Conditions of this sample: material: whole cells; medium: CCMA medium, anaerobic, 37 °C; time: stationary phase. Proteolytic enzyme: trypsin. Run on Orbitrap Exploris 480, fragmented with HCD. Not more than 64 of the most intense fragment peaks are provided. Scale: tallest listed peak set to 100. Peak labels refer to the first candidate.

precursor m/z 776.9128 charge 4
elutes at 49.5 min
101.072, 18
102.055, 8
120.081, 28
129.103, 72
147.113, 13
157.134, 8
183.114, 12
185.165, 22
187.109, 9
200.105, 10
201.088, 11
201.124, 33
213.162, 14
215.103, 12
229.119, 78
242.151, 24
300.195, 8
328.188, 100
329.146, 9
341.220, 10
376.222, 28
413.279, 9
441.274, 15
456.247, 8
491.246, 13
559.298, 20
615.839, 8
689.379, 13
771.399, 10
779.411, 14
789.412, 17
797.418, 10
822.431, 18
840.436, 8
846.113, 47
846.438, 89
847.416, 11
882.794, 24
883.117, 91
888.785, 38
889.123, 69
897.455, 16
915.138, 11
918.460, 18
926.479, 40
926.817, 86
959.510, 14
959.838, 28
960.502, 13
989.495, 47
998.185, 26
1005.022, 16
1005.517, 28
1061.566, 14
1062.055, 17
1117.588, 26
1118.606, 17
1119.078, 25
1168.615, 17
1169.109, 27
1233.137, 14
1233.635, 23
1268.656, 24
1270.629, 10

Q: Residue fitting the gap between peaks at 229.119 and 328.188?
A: Gap of 99.069 observed, consistent with residue mass 99.068 for valine (V).

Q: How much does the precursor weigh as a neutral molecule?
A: 3103.622 Da, obtained as 4 × (m/z − 1.00728).

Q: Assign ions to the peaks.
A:
y1: 147.11
y3: 376.22
y4: 491.25
y7: 789.41
y8: 918.46
y9: 989.50
y10: 1117.59
y10^2: 559.30
y11^2: 615.84
y12^2: 689.38
y14^2: 797.42
y16^2: 897.46
y18^2: 1005.02
y19^2: 1061.57
y20^2: 1119.08
y21^2: 1168.62
y21^3: 779.41
y22^2: 1233.14
y22^3: 822.43
y23^2: 1268.66
y23^3: 846.11
y24^3: 888.79
y25^3: 926.48
y26^3: 959.51
b2: 229.12
b3: 328.19
b4: 441.27
y1-H2O: 129.10
y7-H2O: 771.40
a2: 201.12
a3: 300.20
a4: 413.28
internal-VL-CO: 185.17
internal-DV-CO: 187.11
internal-QA: 200.11
internal-AE: 201.09
internal-VL: 213.16
internal-DV: 215.10
internal-LQ: 242.15
internal-QAE: 329.15
internal-VLQ: 341.22
internal-DVLQ: 456.25
Q immonium: 101.07
E immonium: 102.06
F immonium: 120.08
y24^3 iso1: 889.12
y25^3 iso1: 926.82
y26^3 iso1: 959.84
y18^2 iso1: 1005.52
y21^2 iso1: 1169.11
y22^2 iso1: 1233.64

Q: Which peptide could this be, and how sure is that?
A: LDVLQAEVDLSKAETDFIKAENALDTQK
Assignment confidence: 99%

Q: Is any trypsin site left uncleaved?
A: 2 found, after K12 and K19.

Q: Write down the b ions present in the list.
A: b2, b3 and b4.